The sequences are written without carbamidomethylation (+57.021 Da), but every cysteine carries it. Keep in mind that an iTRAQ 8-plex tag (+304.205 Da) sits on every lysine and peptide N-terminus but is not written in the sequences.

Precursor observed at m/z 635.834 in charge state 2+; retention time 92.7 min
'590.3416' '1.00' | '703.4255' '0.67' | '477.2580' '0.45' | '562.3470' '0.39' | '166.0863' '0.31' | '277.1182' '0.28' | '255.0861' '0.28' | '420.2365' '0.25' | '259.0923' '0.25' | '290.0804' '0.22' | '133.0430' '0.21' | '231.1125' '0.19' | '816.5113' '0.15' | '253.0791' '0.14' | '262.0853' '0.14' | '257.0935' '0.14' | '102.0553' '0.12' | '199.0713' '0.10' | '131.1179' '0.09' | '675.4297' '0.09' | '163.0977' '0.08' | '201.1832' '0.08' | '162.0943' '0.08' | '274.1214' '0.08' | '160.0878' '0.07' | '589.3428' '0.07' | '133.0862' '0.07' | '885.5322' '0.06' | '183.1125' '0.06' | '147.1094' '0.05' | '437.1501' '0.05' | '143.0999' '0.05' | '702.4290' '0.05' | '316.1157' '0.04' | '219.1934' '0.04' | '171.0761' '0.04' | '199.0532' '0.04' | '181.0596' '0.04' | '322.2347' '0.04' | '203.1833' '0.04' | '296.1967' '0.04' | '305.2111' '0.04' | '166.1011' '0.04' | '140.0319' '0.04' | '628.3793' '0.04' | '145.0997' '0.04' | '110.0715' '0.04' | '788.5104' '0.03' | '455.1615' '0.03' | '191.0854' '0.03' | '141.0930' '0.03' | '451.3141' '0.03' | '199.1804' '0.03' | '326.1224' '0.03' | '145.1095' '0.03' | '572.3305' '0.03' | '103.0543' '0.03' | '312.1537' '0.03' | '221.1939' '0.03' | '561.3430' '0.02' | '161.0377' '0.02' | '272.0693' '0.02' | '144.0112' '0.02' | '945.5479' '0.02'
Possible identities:
* DGIILCEF - 0.95
Theoretical neutral mass: 1269.6582 Da; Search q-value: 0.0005; From protein: Calponin-1 (CNN1, P51911); Cleavage: one end was not made by the enzyme; Residues whose order the peaks leave open: C6-E7
Fragment assignments:
'590.3416' '1.00' b3 | '703.4255' '0.67' b4 | '477.2580' '0.45' b2 | '562.3470' '0.39' a3 | '166.0863' '0.31' y1 | '277.1182' '0.28' y2-H2O | '255.0861' '0.28' ? | '420.2365' '0.25' b1 | '259.0923' '0.25' ? | '290.0804' '0.22' internal-CE | '133.0430' '0.21' immonium C(cam) | '231.1125' '0.19' ? | '816.5113' '0.15' b5 | '253.0791' '0.14' ? | '262.0853' '0.14' internal-CE-CO | '257.0935' '0.14' ? | '102.0553' '0.12' immonium E | '199.0713' '0.10' ? | '131.1179' '0.09' ? | '675.4297' '0.09' a4 | '163.0977' '0.08' ? | '201.1832' '0.08' ? | '162.0943' '0.08' ? | '274.1214' '0.08' internal-LC | '160.0878' '0.07' ? | '589.3428' '0.07' ? | '133.0862' '0.07' ? | '885.5322' '0.06' ? | '183.1125' '0.06' ? | '147.1094' '0.05' ? | '437.1501' '0.05' y3-H2O | '143.0999' '0.05' ? | '702.4290' '0.05' ? | '316.1157' '0.04' ? | '219.1934' '0.04' ? | '171.0761' '0.04' ? | '199.0532' '0.04' ? | '181.0596' '0.04' ? | '322.2347' '0.04' ? | '203.1833' '0.04' ? | '296.1967' '0.04' ? | '305.2111' '0.04' intact tag | '166.1011' '0.04' ? | '140.0319' '0.04' ? | '628.3793' '0.04' ? | '145.0997' '0.04' ? | '110.0715' '0.04' ? | '788.5104' '0.03' a5 | '455.1615' '0.03' y3 | '191.0854' '0.03' ? | '141.0930' '0.03' ? | '451.3141' '0.03' ? | '199.1804' '0.03' ? | '326.1224' '0.03' ? | '145.1095' '0.03' ? | '572.3305' '0.03' b3-H2O | '103.0543' '0.03' ? | '312.1537' '0.03' ? | '221.1939' '0.03' ? | '561.3430' '0.02' ? | '161.0377' '0.02' ? | '272.0693' '0.02' internal-CE-H2O | '144.0112' '0.02' ? | '945.5479' '0.02' ?

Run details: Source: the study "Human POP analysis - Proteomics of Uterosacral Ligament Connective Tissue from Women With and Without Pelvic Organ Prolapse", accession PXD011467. Sample species: Homo sapiens. Recorded for this sample: material: uterosacral ligament connective tissue. The peptides come from proteins digested with trypsin. Instrument: Q Exactive.